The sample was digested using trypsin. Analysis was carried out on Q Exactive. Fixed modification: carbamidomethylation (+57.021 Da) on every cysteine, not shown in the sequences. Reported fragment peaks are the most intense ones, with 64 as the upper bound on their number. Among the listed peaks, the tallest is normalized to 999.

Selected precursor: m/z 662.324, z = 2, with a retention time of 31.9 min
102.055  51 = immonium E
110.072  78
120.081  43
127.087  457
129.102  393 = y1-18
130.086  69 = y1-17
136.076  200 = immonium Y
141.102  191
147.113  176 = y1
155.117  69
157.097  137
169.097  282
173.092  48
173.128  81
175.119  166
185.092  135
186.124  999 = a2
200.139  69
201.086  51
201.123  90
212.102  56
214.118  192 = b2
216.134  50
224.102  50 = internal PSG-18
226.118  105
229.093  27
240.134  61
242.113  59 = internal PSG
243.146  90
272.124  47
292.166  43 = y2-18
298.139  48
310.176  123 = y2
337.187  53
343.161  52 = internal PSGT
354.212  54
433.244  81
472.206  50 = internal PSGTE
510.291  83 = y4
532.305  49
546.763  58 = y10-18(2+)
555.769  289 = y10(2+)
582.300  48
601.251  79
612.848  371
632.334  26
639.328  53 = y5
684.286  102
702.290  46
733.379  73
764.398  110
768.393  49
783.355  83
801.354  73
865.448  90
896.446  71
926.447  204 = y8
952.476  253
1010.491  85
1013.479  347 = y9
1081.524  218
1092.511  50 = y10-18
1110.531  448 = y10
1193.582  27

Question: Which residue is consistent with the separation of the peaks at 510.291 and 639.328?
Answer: Observed difference: 129.037. Matching residue: glutamate (E). Residue mass: 129.043.

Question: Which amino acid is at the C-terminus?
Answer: K, that is, lysine.

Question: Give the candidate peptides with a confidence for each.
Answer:
1. NVPSGTEETVYK (0.99)

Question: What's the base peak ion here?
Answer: The peak at m/z 186.124 is a2: the first 2 residues (NV), charge 1+, minus CO.